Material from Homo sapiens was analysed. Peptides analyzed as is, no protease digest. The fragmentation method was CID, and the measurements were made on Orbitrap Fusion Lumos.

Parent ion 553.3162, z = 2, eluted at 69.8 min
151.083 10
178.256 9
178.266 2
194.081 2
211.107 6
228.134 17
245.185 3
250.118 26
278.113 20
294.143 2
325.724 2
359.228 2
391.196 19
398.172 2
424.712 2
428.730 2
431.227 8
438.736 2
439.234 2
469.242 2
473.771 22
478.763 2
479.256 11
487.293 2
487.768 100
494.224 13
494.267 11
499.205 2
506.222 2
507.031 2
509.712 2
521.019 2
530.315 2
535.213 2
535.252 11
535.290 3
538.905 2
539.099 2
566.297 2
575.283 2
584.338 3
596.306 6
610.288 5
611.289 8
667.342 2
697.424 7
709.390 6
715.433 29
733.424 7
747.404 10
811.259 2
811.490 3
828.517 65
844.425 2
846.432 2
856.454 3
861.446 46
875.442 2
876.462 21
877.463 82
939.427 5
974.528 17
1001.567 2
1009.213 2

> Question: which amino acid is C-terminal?
L/I, leucine or isoleucine.

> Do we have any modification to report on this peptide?
No, there is none to report.

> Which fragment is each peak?
mz,ion
245.185,y2 +IL
359.228,y3 +N
715.433,y6 +KDL
828.517,y7 +I
278.113,b2 +NY
391.196,b3 +I
747.404,b6 +KDL
861.446,b7 +N
431.227,b7++
974.528,b8 +I
487.768,b8++
697.424,y6-H2O
811.490,y7-NH3
487.293,y8-H2O++
844.425,b7-NH3
478.763,b8-H2O++
479.256,b8-NH3++
250.118,a2
228.134,int. LN

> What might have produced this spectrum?
NYIKDLNIL, probability 98%

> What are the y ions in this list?
y2, y3, y6 and y7.

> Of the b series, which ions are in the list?
b2, b3, b6, b7 and b8.

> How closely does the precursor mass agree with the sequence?
Taking 553.3162 as the calculated m/z, the error equals -0.1 ppm.

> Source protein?
CTD small phosphatase-like protein 2 (CTDSPL2, Q05D32), residues 385 to 393.